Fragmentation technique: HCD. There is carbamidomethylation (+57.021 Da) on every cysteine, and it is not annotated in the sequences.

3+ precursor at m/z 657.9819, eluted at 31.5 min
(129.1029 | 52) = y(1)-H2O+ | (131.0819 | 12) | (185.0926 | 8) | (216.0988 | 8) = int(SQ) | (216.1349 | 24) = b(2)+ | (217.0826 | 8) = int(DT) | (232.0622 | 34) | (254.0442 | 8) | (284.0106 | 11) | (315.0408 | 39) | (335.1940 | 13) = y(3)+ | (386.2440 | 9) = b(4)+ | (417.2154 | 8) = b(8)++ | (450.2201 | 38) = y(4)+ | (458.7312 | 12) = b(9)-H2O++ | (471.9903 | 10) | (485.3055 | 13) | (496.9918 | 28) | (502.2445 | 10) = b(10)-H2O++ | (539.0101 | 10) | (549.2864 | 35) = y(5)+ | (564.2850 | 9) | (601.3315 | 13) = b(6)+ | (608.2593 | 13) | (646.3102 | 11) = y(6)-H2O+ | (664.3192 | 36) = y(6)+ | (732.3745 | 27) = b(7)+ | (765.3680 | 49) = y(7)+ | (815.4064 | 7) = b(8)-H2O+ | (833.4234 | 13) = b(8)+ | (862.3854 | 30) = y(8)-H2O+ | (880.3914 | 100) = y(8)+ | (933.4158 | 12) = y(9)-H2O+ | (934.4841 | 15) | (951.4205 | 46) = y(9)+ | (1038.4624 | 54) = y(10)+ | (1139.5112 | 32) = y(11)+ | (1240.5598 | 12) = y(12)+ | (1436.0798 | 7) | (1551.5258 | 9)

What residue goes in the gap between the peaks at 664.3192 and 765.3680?
The gap amounts to 101.0488; the matching residue is threonine (T) at residue mass 101.0477.

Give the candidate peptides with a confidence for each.
SKGLSQMTTSADTDVDTSK
Confidence in the match: 99%

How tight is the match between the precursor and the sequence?
Calc. m/z 657.9774, error +6.9 ppm.

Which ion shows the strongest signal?
m/z 880.3914 is due to y(8)+, that is, the last 8 residues (DTDVDTSK), charge 1+.